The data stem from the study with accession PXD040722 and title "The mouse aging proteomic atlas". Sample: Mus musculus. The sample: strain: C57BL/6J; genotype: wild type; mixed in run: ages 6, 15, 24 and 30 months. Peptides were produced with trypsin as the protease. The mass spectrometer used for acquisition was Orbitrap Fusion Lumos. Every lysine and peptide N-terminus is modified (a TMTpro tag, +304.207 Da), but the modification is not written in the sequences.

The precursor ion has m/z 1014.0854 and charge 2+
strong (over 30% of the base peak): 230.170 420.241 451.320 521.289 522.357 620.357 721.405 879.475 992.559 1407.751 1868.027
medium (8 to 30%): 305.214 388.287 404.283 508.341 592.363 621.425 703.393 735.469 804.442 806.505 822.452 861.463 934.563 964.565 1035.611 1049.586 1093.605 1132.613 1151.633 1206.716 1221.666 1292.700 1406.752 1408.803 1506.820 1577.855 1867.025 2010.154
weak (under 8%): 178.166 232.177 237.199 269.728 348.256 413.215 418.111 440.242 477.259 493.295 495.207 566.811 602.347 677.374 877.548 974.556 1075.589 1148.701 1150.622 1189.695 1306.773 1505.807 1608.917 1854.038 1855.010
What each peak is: 305.21 -> cleaved tag, 420.24 -> b1, 451.32 -> y1, 493.30 -> a2, 521.29 -> b2, 522.36 -> y2, 592.36 -> a3, 602.35 -> b3-H2O, 620.36 -> b3, 621.43 -> y3, 703.39 -> b4-H2O, 721.41 -> b4, 735.47 -> y4, 804.44 -> b5-H2O, 806.51 -> y5, 822.45 -> b5, 861.46 -> b6-H2O, 877.55 -> y6, 879.48 -> b6, 934.56 -> y7, 964.57 -> a7, 974.56 -> b7-H2O, 992.56 -> b7, 1035.61 -> y8, 1075.59 -> b8-H2O, 1093.61 -> b8, 1132.61 -> b9-H2O, 1148.70 -> y9, 1150.62 -> b9, 1221.67 -> b10, 1292.70 -> b11, 1306.77 -> y11, 1406.75 -> b12, 1505.81 -> b13
Proposed sequence: DTVTTGLTGAANVAK
Match confidence: 0.99
Modified residues: only the fixed ones; Formula: C75[13C]14H153N19[15N]4O29; Bond coverage: 14 of 14; Source protein: Perilipin-4 (Plin4, O88492); Residues: 957-971; Taxon: Mus musculus; Observed mass: 2026.156 Da